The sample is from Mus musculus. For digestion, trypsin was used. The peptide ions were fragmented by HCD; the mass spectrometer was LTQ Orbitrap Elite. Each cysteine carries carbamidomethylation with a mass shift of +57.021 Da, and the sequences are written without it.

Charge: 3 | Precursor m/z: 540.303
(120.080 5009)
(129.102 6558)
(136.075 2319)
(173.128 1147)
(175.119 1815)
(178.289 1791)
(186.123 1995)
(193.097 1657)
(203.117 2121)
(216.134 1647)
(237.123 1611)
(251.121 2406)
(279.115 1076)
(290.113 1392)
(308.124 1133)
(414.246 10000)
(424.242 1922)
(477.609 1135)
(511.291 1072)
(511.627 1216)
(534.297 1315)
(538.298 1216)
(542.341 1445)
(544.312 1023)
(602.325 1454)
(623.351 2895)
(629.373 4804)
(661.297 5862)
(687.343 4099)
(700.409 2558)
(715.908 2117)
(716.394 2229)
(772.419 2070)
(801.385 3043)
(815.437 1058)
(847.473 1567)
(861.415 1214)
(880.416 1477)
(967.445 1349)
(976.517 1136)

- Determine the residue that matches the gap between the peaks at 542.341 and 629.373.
  The spacing comes out at 87.032. That corresponds to serine (S), residue mass 87.032.

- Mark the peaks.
  120.080 (imm(F)), 175.119 (y1), 186.123 (int GK), 216.134 (int SK), 414.246 (y4), 424.242 (y8²⁺), 477.609 (y14³⁺), 511.291 (y15³⁺), 511.627 (y15³⁺+i), 534.297 (parent-H2O³⁺), 538.298 (y10²⁺), 542.341 (y5), 544.312 (b6), 623.351 (y12²⁺), 629.373 (y6), 700.409 (y7), 715.908 (y14²⁺), 772.419 (b8), 847.473 (y8), 976.517 (y9)

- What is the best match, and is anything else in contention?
  STGKGIVEFASKPAAR [very strong]